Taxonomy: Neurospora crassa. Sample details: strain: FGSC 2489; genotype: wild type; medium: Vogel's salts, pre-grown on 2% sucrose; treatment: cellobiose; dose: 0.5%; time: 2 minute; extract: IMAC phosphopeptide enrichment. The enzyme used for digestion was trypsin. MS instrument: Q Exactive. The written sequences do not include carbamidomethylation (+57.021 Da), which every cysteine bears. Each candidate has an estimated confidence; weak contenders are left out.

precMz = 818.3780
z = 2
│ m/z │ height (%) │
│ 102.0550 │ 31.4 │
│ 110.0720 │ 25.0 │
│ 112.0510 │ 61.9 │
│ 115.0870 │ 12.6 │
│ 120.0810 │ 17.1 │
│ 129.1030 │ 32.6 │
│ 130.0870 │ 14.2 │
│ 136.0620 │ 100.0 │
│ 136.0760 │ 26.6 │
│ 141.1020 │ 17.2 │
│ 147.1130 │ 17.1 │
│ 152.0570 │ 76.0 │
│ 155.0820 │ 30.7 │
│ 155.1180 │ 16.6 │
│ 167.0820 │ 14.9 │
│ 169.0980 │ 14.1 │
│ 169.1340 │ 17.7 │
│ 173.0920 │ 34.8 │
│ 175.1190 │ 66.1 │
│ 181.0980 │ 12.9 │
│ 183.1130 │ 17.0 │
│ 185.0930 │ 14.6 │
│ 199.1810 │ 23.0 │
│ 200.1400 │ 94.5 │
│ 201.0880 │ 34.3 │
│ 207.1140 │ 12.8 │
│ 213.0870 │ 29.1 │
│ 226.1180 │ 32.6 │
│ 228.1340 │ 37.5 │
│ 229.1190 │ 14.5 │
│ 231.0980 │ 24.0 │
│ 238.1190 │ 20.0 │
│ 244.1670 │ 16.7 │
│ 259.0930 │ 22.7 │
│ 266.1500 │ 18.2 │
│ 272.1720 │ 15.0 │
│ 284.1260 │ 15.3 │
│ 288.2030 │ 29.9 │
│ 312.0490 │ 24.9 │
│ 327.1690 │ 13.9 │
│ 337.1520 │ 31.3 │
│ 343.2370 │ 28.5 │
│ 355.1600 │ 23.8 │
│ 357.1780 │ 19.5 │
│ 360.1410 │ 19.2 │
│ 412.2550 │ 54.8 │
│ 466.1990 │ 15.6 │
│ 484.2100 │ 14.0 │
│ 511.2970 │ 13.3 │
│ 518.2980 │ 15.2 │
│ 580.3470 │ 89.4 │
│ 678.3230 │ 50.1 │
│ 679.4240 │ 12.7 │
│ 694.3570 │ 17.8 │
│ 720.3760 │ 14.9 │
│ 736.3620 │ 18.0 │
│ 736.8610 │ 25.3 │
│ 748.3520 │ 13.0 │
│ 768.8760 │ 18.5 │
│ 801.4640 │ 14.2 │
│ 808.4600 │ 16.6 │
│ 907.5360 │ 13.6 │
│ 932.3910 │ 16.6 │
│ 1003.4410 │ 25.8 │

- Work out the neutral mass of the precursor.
  Subtract 1.00728 from the m/z and multiply the result by 2: 1634.741 Da.

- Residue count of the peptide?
  Its length is 15 residues.

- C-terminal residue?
  K = lysine.

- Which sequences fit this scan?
  EAATEEVEVPAS[Phospho]PVK (99%)

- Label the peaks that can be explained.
  a1 at 102.0550, y1-H2O at 129.1030, y1-NH3 at 130.0870, y1 at 147.1130, a2 at 173.0920, b2 at 201.0880, y3 at 343.2370, b4-H2O at 355.1600, TEE internal at 360.1410, y4-H3PO4 at 412.2550, b5-H2O at 484.2100, y6-H3PO4 at 580.3470, y6 at 678.3230, y7-H3PO4 at 679.4240, y8-H3PO4 at 808.4600, y9-H3PO4 at 907.5360